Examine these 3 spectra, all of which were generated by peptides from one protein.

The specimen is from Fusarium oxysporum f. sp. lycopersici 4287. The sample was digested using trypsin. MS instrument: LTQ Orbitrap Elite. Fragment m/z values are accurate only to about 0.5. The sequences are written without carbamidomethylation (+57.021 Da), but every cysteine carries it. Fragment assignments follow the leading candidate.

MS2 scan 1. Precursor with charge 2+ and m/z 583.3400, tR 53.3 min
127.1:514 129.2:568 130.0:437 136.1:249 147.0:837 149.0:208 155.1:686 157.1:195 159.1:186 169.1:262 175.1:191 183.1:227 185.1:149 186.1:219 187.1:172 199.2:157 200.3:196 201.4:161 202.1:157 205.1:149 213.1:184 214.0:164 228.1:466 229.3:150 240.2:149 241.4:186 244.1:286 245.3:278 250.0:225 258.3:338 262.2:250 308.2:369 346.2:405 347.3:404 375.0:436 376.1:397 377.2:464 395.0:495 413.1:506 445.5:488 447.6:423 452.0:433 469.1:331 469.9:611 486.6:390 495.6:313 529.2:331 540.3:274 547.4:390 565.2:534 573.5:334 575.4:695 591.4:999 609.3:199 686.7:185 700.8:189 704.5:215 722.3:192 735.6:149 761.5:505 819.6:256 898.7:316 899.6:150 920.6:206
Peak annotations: 127.1 [a2]; 129.2 [y1-H2O]; 147.0 [y1]; 155.1 [b2]; 240.2 [a3]; 575.4 [b6]; 591.4 [y5]; 704.5 [y6]; 761.5 [y7]; 819.6 [b8]; 898.7 [y8]; 899.6 [y8 isotope]; 920.6 [b9]
Proposed peptide: GPLHGIPFTVK
Est. probability: 0.99
Close rivals: none in contention

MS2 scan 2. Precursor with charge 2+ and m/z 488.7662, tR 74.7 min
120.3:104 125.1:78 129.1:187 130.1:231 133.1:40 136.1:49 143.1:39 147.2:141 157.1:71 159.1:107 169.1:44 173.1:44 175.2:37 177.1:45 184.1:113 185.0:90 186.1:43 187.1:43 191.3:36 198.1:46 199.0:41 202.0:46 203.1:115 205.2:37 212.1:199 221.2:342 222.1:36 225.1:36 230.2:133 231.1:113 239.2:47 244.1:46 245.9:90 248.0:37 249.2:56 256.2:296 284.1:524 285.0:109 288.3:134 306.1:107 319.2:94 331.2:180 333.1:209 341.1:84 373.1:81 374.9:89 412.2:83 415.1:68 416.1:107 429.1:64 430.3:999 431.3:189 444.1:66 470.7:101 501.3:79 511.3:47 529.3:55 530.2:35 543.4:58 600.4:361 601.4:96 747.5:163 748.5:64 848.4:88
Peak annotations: 120.3 [Imm-F]; 129.1 [b2]; 130.1 [y1-NH3]; 147.2 [y1]; 159.1 [Imm-W]; 212.1 [b3-H2O]; 230.2 [b3]; 333.1 [y2]; 412.2 [y3-H2O]; 430.3 [y3]; 431.3 [y3 isotope]; 529.3 [b6-H2O]; 543.4 [y4]; 600.4 [y5]; 601.4 [y5 isotope]; 747.5 [y6]; 748.5 [y6 isotope]; 848.4 [y7]
Proposed peptide: GATFGLPWK
Est. probability: 0.99
Close rivals: none in contention

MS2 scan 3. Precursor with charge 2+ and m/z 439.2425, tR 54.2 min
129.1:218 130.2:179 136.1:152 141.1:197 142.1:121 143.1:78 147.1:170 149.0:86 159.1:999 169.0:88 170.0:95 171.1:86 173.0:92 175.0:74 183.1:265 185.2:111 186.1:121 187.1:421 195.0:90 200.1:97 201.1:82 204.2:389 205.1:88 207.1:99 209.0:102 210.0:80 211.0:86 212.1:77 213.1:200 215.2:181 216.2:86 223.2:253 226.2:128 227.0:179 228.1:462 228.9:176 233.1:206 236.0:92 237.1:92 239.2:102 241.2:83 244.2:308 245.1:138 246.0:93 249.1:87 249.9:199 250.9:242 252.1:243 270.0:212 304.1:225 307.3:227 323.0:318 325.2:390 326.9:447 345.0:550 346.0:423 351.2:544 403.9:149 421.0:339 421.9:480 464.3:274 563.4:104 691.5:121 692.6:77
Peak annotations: 129.1 [y1-H2O]; 147.1 [y1]; 159.1 [a2]; 169.0 [b2-H2O]; 186.1 [y2-H2O]; 187.1 [b2]; 204.2 [y2]; 244.2 [b3]; 351.2 [y3]; 464.3 [y4]; 563.4 [y5]; 691.5 [y7]
Proposed peptide: DAGAVLFGK
Est. probability: 0.99
Close rivals: none in contention

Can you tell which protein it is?
Amidase domain-containing protein (FOXG_11632, A0A0J9WR52).

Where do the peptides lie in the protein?
GPLHGIPFTVK (124-134), DAGAVLFGK (169-177), GATFGLPWK (325-333).

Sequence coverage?
The peptides cover 29 of the 585 residues, i.e. 5%.